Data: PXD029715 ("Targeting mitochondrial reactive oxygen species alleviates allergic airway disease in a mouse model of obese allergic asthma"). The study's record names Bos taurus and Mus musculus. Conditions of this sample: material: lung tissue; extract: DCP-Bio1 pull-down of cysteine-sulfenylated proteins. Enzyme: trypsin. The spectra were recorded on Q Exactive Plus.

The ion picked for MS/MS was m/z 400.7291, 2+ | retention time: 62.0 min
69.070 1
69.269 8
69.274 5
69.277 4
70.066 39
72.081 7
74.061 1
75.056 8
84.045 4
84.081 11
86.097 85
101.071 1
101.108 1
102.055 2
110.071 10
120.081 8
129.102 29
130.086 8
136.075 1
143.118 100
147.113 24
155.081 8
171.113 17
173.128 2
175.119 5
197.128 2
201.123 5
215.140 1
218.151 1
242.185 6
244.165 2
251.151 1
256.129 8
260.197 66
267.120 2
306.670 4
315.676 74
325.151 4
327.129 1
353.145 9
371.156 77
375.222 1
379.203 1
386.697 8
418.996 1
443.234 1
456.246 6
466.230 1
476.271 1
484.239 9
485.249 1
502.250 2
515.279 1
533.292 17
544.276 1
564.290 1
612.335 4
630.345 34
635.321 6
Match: AVPGTDLK (99%)
Modifications: none
Chemical formula: C35H61N9O12
Share of listed intensity explained: 85%
Bond coverage: 6 of 7
Observed mass: 799.444 Da
Residues whose order the peaks leave open: A1-V2
Explained peaks: 143.118 (a2), 86.097 (immonium L/I), 371.156 (int. PGTD), 315.676 (y6²⁺), 260.197 (y2), 70.066 (immonium P), 630.345 (y6), 129.102 (y1-H2O), 147.113 (y1), 171.113 (b2), 533.292 (y5), 84.081 (immonium K-NH3), 484.239 (int. PGTDL), 256.129 (int. PGT), 155.081 (int. PG), 130.086 (y1-NH3), 72.081 (immonium V), 242.185 (y2-H2O), 306.670 (y6-H2O²⁺), 612.335 (y6-H2O), 197.128 (int. VP), 476.271 (y4), 375.222 (y3), 515.279 (y5-H2O), 101.108 (immonium K), 74.061 (immonium T)